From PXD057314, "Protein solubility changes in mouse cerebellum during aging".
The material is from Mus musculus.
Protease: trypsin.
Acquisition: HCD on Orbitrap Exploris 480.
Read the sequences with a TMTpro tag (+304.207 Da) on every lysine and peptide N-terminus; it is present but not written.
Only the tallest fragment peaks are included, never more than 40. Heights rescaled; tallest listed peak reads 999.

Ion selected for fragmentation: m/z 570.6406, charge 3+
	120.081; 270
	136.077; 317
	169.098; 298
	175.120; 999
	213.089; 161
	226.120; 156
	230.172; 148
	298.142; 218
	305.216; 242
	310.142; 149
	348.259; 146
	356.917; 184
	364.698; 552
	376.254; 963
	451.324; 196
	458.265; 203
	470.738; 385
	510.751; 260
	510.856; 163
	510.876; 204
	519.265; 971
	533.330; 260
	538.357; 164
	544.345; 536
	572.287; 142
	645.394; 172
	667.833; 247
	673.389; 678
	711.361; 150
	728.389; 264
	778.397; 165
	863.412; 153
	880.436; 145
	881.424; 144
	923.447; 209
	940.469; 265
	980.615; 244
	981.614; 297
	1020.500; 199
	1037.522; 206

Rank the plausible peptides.
APAEPPDYSFRR
P(correct): 99%
Lower-ranked matches: n/a

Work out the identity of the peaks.
175.120,y1+
728.389,y5+
364.698,y5++
940.469,y7+
470.738,y7++
1037.522,y8+
519.265,y8++
667.833,y11++
376.254,b1+
544.345,b3+
673.389,b4+
711.361,y5-NH3+
923.447,y7-NH3+
1020.500,y8-NH3+
510.751,y8-NH3++
348.259,a1+
645.394,a4+
169.098,int(PA)
213.089,int(PD)
298.142,int(PAE)
310.142,int(PPD)
120.081,immonium F
136.077,immonium Y
305.216,tag ion

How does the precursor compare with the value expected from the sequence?
That is an error of +8.3 ppm, since the calculated m/z is 570.6359.